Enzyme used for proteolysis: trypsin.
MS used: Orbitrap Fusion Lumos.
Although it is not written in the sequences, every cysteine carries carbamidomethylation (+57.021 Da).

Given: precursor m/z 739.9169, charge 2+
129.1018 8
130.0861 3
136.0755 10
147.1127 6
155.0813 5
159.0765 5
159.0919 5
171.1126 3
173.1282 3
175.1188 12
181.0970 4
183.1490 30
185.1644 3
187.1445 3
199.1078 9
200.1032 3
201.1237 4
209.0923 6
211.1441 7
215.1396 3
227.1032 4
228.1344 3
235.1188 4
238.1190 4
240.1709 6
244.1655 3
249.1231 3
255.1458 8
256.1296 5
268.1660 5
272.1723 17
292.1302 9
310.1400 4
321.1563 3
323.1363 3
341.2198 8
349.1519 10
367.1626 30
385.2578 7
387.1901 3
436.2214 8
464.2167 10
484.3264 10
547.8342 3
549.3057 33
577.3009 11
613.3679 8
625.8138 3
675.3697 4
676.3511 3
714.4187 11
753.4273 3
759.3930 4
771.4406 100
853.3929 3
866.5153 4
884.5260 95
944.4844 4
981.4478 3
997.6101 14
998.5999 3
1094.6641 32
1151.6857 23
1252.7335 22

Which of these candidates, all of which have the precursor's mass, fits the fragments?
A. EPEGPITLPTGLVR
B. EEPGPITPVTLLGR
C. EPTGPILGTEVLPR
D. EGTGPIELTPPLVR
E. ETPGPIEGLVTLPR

C: EPTGPILGTEVLPR.

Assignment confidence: near certain
Assignments: 155.0813 [int. GP]; 159.0765 [int. TG]; 171.1126 [int. LG]; 175.1188 [y1]; 183.1490 [int. PI-CO]; 199.1078 [a2]; 209.0923 [b2-H2O]; 211.1441 [int. PI]; 227.1032 [b2]; 238.1190 [int. PTG-H2O]; 255.1458 [y2-NH3]; 256.1296 [int. PTG]; 268.1660 [int. GPI]; 272.1723 [y2]; 310.1400 [b3-H2O]; 367.1626 [b4-H2O]; 385.2578 [y3]; 387.1901 [int. GTEV]; 464.2167 [b5-H2O]; 484.3264 [y4]; 547.8342 [y10^2]; 577.3009 [b6-H2O]; 613.3679 [y5]; 714.4187 [y6]; 753.4273 [y7-H2O]; 771.4406 [y7]; 866.5153 [y8-H2O]; 884.5260 [y8]; 997.6101 [y9]; 1094.6641 [y10]; 1151.6857 [y11]; 1252.7335 [y12]